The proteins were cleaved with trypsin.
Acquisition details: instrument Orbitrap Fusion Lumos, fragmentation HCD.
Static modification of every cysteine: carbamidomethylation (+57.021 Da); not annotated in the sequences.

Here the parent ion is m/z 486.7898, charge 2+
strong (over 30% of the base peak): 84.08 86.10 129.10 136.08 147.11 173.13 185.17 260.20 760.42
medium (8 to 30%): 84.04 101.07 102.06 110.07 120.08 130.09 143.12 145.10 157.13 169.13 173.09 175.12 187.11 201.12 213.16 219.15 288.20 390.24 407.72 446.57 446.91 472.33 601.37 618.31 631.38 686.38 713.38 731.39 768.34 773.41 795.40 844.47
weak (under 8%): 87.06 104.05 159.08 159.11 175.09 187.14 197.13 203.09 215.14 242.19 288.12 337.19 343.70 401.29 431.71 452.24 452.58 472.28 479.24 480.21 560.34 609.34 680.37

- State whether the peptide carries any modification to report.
  Negative.

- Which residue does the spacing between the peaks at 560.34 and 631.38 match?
  The observed gap, 71.04, agrees with the residue mass of alanine (A), 71.04.

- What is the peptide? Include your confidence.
    VIEAAVAATK | firm

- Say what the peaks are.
  84.04 is immonium E-H2O, 84.08 is immonium K-NH3, 86.10 is immonium L/I, 102.06 is immonium E, 129.10 is y1-H2O, 130.09 is y1-NH3, 147.11 is y1, 185.17 is a2, 213.16 is b2, 390.24 is y4, 472.28 is y5-NH3, 560.34 is y6, 631.38 is y7, 760.42 is y8

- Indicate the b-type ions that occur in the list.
  b2.